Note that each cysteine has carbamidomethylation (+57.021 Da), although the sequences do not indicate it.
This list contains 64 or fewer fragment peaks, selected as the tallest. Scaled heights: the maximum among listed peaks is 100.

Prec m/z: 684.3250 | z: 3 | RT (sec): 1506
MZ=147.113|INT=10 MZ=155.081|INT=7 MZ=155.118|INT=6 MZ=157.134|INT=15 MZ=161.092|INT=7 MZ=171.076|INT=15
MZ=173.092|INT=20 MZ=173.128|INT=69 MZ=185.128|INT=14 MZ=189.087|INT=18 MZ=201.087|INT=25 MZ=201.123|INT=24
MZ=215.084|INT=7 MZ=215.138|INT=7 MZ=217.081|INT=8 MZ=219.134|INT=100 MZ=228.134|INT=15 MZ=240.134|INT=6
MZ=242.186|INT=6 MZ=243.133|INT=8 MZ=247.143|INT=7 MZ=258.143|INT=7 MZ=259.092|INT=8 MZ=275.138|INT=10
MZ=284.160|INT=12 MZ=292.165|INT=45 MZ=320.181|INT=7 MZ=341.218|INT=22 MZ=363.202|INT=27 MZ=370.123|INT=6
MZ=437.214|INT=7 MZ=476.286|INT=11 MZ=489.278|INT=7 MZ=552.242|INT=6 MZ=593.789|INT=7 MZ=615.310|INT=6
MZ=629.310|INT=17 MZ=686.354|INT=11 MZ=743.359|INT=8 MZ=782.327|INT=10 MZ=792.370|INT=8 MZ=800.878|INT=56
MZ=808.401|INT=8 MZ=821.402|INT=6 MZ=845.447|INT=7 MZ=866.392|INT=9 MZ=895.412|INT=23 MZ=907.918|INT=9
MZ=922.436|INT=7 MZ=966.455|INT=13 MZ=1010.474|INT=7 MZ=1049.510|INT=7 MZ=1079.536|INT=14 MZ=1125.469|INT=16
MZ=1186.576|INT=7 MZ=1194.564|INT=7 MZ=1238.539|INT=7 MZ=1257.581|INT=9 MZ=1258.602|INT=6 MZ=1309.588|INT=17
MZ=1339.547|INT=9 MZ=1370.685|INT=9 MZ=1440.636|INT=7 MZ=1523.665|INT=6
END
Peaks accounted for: {"219.134": "y2+", "320.181": "y3+", "292.165": "b2+", "363.202": "b3+", "476.286": "b4+", "821.402": "b7+", "1049.510": "b9+", "1186.576": "b10+", "593.789": "b10++", "629.310": "b11++", "1370.685": "b12+", "743.359": "b13++", "800.878": "b14++", "866.392": "b15++", "201.123": "y2-H2O+", "275.138": "b2-NH3+", "792.370": "b14-NH3++", "907.918": "b16-H2O++", "157.134": "int AI-CO", "161.092": "int TS-CO", "171.076": "int TS-H2O", "185.128": "int AI", "189.087": "int TS", "215.138": "int EL-CO", "217.081": "int SE", "243.133": "int EL", "259.092": "int EE", "437.214": "int LDHA"}
Ranking: {"YKAISEELDHALN(deam)DMTSI": "95%"}
Modifications: deamidation on N13
Formula: C88H139N21O33S
Monoisotopic mass: 2049.9565 Da
Precursor error: -1.6 ppm
Intensity explained: 53%
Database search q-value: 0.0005
Neutral mass: 2049.953 Da
Residues whose order the peaks leave open: Y1-K2, S5-E7, L8-D9, S17-I18

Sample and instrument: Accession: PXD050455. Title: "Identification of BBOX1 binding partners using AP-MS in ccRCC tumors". Sampled organism(s): Homo sapiens. The protease here was trypsin. Spectra from Q Exactive HF, fragmentation method HCD.